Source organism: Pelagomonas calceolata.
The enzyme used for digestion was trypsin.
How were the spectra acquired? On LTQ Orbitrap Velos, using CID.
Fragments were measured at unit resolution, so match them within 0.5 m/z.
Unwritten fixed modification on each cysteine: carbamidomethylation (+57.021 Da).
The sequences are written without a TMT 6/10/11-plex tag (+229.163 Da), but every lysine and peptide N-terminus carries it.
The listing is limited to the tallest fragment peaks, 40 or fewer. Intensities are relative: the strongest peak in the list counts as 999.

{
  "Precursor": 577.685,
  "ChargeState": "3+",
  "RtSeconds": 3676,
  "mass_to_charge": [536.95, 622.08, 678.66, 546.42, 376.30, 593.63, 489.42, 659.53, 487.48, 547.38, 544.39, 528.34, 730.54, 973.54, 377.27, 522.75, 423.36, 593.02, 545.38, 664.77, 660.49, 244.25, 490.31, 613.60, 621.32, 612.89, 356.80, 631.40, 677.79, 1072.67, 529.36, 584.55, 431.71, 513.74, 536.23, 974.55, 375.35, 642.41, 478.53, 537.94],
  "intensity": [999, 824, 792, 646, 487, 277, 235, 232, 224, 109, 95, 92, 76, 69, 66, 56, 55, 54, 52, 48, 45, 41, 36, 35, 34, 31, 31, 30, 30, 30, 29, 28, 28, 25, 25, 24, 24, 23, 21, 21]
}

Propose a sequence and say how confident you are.
SQVSVDQVLGIK
Conf.: very strong, 99%

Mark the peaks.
[(376.30, "y1"), (489.42, "y2"), (546.42, "y3"), (659.53, "y4"), (544.39, "b3"), (631.40, "b4"), (730.54, "b5"), (423.36, "b6++"), (973.54, "b7"), (487.48, "b7++"), (1072.67, "b8"), (536.95, "b8++"), (593.63, "b9++"), (622.08, "b10++"), (678.66, "b11++"), (584.55, "b9-H2O++"), (612.89, "b10-H2O++"), (377.27, "y1 13C"), (490.31, "y2 13C"), (547.38, "y3 13C"), (660.49, "y4 13C"), (974.55, "b7 13C")]

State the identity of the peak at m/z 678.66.
m/z 678.66 is labelled b11++, which refers to the first 11 residues (SQVSVDQVLGI), charge 2+.